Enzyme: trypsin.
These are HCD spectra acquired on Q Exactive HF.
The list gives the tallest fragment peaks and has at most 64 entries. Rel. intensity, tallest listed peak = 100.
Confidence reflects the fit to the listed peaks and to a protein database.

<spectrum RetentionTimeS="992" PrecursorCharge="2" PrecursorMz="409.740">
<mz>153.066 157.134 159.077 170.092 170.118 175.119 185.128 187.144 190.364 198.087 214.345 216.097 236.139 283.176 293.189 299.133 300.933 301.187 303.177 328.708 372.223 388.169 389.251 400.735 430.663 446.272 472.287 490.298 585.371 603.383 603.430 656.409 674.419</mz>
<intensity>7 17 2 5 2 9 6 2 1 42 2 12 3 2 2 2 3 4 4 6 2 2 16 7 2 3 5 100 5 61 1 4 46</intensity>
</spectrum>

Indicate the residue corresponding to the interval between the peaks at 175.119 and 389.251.
Measured gap 214.132 versus residue mass 214.132: a match to lysine (K) with hydroxyisobutyrylation.

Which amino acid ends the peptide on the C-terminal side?
Arginine, symbol R.

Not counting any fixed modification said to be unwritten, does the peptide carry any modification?
Yes, hydroxyisobutyrylation on K6.

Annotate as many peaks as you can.
157.134 -> internal AL-28, 159.077 -> internal SA, 175.119 -> y1, 185.128 -> internal AL, 198.087 -> b3-18, 216.097 -> b3, 293.189 -> y4-18^2, 328.708 -> y5-18^2, 372.223 -> y2-17, 389.251 -> y2, 400.735 -> prec-18^2, 472.287 -> y3-18, 490.298 -> y3, 585.371 -> y4-18, 603.383 -> y4, 656.409 -> y5-18, 674.419 -> y5

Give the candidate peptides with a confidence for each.
GSALTK[hydroxyisobutyryl]R [strong, 90%]